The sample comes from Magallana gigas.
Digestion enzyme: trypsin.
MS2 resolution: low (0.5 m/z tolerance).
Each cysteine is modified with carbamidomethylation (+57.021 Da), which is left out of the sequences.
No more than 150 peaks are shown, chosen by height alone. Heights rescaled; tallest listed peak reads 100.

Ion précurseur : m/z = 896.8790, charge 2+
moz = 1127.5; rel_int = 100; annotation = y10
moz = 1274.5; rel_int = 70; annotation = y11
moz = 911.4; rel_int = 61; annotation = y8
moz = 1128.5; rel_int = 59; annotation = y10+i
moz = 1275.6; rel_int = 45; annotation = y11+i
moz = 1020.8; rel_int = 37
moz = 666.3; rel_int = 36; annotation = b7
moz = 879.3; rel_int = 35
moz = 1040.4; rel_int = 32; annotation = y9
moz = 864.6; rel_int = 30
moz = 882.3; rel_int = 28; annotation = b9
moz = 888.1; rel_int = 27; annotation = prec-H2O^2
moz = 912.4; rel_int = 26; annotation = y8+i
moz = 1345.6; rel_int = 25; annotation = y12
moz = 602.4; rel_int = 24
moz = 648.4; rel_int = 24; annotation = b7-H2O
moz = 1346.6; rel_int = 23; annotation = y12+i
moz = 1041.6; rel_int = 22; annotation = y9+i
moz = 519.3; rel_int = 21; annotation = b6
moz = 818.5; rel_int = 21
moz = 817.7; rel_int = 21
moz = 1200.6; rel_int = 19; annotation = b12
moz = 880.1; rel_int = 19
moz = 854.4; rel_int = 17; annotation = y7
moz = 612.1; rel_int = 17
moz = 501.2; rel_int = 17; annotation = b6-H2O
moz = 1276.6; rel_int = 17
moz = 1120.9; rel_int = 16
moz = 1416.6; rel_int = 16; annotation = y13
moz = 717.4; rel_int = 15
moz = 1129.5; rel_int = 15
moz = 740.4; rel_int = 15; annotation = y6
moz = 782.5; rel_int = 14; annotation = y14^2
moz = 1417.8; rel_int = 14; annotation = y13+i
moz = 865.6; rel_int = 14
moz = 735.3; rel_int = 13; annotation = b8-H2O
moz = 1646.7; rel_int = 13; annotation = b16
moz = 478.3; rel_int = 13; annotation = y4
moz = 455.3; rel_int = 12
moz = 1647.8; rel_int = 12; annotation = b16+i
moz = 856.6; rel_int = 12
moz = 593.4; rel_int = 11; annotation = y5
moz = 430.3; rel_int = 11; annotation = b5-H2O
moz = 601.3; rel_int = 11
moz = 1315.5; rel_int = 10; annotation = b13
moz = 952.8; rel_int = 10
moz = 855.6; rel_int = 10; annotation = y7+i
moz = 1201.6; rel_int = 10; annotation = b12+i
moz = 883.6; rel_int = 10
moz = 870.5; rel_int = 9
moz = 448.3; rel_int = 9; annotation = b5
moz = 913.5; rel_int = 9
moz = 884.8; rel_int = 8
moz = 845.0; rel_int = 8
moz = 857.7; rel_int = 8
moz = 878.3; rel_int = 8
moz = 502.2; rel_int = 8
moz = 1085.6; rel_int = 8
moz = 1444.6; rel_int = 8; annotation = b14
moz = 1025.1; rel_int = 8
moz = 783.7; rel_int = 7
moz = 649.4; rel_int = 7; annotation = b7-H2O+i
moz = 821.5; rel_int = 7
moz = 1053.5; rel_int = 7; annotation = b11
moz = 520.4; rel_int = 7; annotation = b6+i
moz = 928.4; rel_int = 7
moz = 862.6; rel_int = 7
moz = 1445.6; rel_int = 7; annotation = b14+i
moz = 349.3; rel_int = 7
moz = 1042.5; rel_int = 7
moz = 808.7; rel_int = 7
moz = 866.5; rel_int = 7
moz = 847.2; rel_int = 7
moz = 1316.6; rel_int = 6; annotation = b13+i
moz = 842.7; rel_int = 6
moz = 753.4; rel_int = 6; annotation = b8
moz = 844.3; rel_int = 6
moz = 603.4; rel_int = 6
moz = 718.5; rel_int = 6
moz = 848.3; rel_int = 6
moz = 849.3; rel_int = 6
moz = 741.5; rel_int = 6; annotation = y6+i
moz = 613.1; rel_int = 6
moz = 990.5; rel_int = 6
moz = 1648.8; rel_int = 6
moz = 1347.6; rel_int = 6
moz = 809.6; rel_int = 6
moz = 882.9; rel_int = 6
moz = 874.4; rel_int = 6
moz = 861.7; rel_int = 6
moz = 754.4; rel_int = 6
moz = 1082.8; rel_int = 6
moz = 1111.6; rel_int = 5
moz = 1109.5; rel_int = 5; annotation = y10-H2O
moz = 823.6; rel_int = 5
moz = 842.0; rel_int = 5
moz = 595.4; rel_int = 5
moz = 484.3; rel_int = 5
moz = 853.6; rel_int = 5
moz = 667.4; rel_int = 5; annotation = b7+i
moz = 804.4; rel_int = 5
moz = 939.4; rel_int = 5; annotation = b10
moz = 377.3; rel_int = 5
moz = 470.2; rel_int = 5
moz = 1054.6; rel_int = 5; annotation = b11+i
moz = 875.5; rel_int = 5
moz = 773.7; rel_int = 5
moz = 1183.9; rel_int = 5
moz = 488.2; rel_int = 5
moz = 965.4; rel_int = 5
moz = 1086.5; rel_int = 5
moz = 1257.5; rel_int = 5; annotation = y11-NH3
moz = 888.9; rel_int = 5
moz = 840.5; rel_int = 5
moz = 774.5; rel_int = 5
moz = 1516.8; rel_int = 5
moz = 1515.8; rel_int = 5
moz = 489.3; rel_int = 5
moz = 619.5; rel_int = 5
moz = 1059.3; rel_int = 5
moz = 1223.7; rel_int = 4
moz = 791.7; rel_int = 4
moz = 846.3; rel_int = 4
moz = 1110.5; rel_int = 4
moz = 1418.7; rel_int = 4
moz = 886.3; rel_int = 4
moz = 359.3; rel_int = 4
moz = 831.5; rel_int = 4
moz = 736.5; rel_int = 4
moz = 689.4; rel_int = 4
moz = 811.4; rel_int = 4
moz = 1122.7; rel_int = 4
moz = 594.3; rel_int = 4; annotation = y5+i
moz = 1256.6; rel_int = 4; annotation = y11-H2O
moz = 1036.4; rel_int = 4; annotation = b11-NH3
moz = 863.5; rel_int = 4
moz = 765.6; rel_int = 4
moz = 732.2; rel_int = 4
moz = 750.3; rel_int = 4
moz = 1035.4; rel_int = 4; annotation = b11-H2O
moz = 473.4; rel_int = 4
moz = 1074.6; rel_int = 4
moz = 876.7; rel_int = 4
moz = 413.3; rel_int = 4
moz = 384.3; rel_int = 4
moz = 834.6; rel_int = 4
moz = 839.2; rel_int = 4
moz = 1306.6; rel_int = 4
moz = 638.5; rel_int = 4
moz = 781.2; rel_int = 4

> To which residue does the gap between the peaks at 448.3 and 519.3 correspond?
It works out to 71.0, which fits alanine (A) (residue mass 71.0).

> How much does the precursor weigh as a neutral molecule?
The m/z less the proton mass (1.00728), all multiplied by 2, is 1791.743 Da.

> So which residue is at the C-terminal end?
K = lysine.

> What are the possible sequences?
SAAM[+15.9949]AAFSEGNFDEAMK
ID confidence: 99%

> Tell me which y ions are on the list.
y4, y5, y6, y7, y8, y9, y10, y11, y12, y13 and y14.

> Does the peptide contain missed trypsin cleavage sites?
No site was missed.

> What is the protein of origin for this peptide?
Hsc70-interacting protein (CGI_10002862, K1PZU1), residues 82 to 98.

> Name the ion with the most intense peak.
m/z 1127.5, ion y10, the last 10 residues (SEGNFDEAMK), charge 1+.